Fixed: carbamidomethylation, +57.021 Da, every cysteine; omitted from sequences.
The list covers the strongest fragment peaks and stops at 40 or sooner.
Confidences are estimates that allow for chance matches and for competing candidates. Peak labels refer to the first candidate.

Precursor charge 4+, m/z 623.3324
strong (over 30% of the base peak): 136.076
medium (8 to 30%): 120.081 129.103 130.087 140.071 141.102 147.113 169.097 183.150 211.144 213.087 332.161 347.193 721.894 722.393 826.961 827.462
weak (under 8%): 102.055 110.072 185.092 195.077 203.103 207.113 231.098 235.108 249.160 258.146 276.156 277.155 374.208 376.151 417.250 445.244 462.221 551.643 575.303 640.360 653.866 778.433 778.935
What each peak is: 147.113 y(1) +K, 276.156 y(2) +E, 347.193 y(3) +A, 462.221 y(4) +D, 575.303 y(5) +L, 640.360 y(11) 2+, 721.894 y(12) 2+ +Y, 778.433 y(13) 2+ +L, 826.961 y(14) 2+ +P, 551.643 y(14) 3+, 231.098 b(2) +ET, 129.103 y(1)-H2O, 130.087 y(1)-NH3, 258.146 y(2)-H2O, 213.087 b(2)-H2O, 376.151 b(3)-H2O, 102.055 a(1), 203.103 a(2), 141.102 int PA-CO, 169.097 int PA, 183.150 int LP-CO, 207.113 int AY-CO, 211.144 int LP, 235.108 int AY, 249.160 int YL-CO, 277.155 int YL, 332.161 int YPA, 374.208 int YLP, 445.244 int PAYL, 110.072 imm H, 136.076 imm Y, 722.393 y(12) 2+ 13C, 778.935 y(13) 2+ 13C, 827.462 y(14) 2+ 13C
Candidate: ETYPAYLPLYVARLHQLDAEK [firm, 99%]
Mods: none
Chemical formula: C116H176N28O33
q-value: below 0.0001
Source protein: Tripeptidyl-peptidase 2 (Tpp2, Q64514)
Protein positions: 1060-1080
Taxon: Mus musculus
Residues the ladder does not order: E1-T2, Y3-L7, V11-Q16

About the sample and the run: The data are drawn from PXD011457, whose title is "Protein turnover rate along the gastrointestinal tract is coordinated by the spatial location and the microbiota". Sampled organism(s): Mus musculus. Experimental condition: fraction: SAX fraction pH 3. Cleaved with trypsin. These are HCD spectra.